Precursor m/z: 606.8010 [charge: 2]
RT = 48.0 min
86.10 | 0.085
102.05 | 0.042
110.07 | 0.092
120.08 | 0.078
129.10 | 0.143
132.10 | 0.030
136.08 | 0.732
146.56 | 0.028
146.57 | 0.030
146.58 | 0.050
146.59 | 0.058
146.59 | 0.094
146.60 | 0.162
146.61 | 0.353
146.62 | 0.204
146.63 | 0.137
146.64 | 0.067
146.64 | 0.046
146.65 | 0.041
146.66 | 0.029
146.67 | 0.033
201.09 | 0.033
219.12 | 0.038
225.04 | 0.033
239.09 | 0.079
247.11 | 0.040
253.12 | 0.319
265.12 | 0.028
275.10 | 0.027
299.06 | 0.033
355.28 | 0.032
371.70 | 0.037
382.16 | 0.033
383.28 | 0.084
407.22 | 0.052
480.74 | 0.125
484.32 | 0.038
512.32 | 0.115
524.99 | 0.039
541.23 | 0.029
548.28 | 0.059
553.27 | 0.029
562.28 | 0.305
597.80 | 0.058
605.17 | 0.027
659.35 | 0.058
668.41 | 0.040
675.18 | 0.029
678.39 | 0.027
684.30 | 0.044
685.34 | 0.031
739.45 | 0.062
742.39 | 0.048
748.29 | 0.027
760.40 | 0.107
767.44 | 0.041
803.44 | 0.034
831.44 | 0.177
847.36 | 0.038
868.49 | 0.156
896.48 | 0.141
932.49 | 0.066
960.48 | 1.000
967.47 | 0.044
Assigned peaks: y(2) 253.12, y(3) 382.16, b(3) 383.28, b(4) 512.32, b(5) 659.35, b(6) 760.40, b(7) 831.44, b(8) 960.48, b(8)²⁺ 480.74, b(9)²⁺ 562.28, b(6)-H2O 742.39, b(6)-H2O²⁺ 371.70, b(7)-CH4SO 767.44, b(7)-H2O²⁺ 407.22, b(8)-CH4SO 896.48, b(9)-H2O²⁺ 553.27, a(3) 355.28, a(4) 484.32, a(7) 803.44, a(8) 932.49, precursor-H2O²⁺ 597.80, AE internal 201.09, immonium L/I 86.10, immonium E 102.05, immonium Y 136.08
Leading candidate: RLIEM[+15.9949]TAEYA - 0.99
Theoretical neutral mass: 1211.5856 Da | Matched intensity: 59% | Backbone bonds with an ion: 7 of 9 | Order not fixed by the main ion series: R1-I3

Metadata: The sample was sourced from Homo sapiens. Sample details: run type: fraction series; strain: SK-N-MC expressing HLA-A*02:01; material: cells; health: Ewing sarcoma; treatment: interferon gamma; dose: 100 IU/mL; time: 24 h; extract: HLA class I peptides (bb7.2 immunoprecipitation); fraction: 9. Keep in mind that nobody digested this sample with a protease before measuring it. Fragmentation by HCD; spectra measured on Orbitrap Fusion.